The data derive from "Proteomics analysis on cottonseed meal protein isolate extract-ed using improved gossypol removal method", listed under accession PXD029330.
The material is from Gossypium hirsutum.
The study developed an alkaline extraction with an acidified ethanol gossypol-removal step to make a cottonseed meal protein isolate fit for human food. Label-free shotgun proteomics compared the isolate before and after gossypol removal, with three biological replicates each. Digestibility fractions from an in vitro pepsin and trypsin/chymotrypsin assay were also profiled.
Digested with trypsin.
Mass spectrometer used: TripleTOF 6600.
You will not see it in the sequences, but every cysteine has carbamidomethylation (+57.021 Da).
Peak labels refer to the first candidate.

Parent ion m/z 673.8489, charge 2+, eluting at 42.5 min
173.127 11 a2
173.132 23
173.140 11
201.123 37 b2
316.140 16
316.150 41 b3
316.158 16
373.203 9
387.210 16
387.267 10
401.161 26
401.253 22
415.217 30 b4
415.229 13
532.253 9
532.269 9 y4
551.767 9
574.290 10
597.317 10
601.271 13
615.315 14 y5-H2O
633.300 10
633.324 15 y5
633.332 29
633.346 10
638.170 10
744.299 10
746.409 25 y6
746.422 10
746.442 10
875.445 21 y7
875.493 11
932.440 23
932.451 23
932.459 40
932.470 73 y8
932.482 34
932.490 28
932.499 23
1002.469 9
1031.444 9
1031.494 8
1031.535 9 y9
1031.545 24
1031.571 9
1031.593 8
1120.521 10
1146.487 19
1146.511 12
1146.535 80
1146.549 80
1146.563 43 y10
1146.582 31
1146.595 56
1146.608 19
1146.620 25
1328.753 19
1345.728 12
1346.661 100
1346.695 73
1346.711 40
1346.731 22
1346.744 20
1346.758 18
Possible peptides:
- TVDVGELTVEER (prob. 0.90)
PTMs: none; Calculated monoisotopic mass: 1345.6725 Da; Precursor error: +8.0 ppm; Matched intensity: 22%; Cleavages seen: 7 of 11; Neutral mass: 1345.683 Da; Residues whose order the peaks leave open: T1-V2, V9-R12